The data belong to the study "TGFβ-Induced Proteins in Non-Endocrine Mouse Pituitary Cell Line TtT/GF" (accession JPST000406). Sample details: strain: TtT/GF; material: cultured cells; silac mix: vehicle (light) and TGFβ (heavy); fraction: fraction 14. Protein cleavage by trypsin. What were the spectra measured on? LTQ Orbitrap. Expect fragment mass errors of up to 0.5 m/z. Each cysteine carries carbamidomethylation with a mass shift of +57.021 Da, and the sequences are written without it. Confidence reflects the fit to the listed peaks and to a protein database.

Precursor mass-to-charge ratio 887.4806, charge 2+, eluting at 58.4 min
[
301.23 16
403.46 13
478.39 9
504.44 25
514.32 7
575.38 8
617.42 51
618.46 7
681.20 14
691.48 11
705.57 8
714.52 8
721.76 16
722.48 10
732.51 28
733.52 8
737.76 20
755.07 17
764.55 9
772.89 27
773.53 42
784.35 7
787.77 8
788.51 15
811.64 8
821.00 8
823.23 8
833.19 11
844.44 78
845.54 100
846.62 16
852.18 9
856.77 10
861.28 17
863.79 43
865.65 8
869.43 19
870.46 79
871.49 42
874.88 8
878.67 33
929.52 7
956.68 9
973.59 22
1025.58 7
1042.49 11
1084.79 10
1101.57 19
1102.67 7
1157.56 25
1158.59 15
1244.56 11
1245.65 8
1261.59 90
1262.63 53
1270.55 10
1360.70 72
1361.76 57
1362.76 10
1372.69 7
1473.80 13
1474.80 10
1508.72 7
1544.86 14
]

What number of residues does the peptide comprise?
It contains 15 residues.

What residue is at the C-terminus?
Lysine, symbol K.

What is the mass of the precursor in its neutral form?
1772.947 Da = 2 × (m/z − 1.00728).

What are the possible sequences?
TQAIVCQQLDLTHLK(+6)
Confidence in the match: very high

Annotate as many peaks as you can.
845.54 y(7), 1261.59 y(10), 1360.70 y(11), 1361.76 y(11) M+1, 1262.63 y(10) M+1, 617.42 y(5), 878.67 precursor-18^2, 732.51 y(6), 772.89 y(13)^2, 1157.56 b(10), 504.44 y(4), 973.59 y(8), 737.76 y(12)^2, 1101.57 y(9), 755.07 b(13)^2, 301.23 b(3), 846.62 y(7) M+1, 1158.59 b(10) M+1, 1544.86 y(13), 681.20 y(11)^2, 1473.80 y(12), 403.46 y(3), 1244.56 y(10)-17, 1042.49 b(9), 1270.55 b(11), 1474.80 y(12) M+1, 733.52 y(6) M+1, 1245.65 y(10)-17 M+1, 811.64 b(14)^2, 714.52 y(6)-18, 929.52 b(8), 1102.67 y(9) M+1, 1025.58 b(9)-17, 1508.72 b(13), 618.46 y(5) M+1, 784.35 b(7)-17

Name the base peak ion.
The ion y(7) accounts for m/z 845.54: the last 7 residues (LDLTHLK), charge 1+.